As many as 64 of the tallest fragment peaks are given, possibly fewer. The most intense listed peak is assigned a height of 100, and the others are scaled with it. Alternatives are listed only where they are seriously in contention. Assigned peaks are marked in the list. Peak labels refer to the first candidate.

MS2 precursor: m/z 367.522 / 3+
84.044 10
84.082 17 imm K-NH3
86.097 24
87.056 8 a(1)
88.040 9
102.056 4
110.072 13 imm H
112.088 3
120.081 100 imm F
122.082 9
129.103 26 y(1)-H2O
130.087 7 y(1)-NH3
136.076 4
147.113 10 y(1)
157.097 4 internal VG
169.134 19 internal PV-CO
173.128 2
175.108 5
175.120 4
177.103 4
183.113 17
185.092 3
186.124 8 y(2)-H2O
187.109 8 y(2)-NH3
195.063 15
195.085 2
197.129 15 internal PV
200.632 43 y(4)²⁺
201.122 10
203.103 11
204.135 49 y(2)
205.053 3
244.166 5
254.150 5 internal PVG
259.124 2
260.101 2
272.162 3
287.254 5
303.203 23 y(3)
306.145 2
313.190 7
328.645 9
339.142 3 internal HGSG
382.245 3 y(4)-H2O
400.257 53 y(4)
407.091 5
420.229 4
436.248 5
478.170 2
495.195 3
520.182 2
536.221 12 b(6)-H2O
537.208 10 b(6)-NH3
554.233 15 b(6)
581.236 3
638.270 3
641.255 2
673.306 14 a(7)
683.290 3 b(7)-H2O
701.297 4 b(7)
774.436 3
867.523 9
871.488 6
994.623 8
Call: NTHGSGFPVGK (99%)
PTMs: none; Chemical formula: C48H73N15O15; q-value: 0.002; Taxon: Homo sapiens; Order not shown by the fragments: N1-G6

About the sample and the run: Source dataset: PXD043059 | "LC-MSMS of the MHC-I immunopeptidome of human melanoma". The material is from Homo sapiens. Sample details: extract: MHC class I immunoprecipitated peptides. The workflow contained no protease digestion step. Data acquired on orbitrap.